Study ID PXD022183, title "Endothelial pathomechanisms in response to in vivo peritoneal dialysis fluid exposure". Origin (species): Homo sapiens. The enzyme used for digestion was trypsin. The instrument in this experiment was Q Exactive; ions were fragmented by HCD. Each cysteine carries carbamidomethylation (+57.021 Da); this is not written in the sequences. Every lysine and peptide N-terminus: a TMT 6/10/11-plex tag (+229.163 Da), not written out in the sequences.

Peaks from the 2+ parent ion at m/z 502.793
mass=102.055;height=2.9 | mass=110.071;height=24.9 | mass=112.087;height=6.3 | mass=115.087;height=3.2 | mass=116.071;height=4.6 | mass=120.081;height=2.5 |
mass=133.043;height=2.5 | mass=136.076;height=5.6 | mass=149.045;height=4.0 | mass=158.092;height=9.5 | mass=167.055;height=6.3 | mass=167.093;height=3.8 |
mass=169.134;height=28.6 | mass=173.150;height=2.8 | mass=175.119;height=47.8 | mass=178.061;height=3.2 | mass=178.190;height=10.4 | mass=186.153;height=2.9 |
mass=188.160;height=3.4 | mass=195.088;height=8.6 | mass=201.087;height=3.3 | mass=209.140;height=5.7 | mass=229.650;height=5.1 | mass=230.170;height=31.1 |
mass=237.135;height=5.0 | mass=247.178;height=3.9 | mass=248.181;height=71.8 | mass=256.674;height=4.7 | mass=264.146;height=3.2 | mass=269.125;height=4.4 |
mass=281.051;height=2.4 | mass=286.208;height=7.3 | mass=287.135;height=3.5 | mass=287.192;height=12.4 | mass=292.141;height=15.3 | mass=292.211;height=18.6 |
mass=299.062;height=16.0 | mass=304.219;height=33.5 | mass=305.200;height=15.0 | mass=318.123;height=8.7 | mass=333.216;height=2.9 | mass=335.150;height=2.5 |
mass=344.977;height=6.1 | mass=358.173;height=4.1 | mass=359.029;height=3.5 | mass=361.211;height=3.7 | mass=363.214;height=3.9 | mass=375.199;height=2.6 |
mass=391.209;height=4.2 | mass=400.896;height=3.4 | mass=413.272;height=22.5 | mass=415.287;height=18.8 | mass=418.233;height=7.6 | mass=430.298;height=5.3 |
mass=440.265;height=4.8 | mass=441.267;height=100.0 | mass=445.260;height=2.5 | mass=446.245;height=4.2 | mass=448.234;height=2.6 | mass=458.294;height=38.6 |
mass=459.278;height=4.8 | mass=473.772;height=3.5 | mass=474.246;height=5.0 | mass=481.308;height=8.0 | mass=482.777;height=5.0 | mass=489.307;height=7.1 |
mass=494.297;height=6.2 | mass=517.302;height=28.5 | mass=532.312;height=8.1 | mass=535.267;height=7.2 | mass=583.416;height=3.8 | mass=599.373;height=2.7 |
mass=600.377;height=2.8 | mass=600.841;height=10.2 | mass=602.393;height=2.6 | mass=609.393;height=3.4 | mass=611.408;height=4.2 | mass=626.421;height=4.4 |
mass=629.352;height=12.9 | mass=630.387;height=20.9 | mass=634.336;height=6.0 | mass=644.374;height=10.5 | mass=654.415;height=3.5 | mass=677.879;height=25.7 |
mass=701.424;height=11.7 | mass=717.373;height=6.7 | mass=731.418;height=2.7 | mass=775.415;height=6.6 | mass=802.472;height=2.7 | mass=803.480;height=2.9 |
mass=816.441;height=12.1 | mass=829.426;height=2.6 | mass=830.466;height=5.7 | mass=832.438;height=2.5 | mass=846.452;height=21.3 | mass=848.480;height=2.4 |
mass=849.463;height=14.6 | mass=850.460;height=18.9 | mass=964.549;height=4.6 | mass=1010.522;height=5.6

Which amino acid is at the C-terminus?
Arginine (R)

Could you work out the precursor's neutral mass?
In daltons, 1003.571, from (m/z − 1.00728) × 2.

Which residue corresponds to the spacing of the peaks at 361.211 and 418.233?
The difference is 57.022, which corresponds to glycine (G), residue mass 57.021.

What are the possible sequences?
MGVIAER
How sure: 0.98

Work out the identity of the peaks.
175.12 y(1), 230.17 cleaved tag, 517.30 b(3), 630.39 b(4), 701.42 b(5), 644.37 y(6), 158.09 y(1)-NH3, 418.23 b(2), 489.31 a(3), 112.09 immonium R-NH3, 830.47 b(6), 358.17 y(3)-NH3, 361.21 b(1), 287.14 y(2)-NH3, 102.06 immonium E, 333.22 a(1), 802.47 a(6), 375.20 y(3), 602.39 a(4)

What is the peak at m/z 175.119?
The ion y(1) accounts for m/z 175.119: the last residue (R), charge 1+.

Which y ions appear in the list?
y1, y3 and y6.

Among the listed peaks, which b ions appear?
b1, b2, b3, b4, b5 and b6.

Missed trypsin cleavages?
The peptide contains none.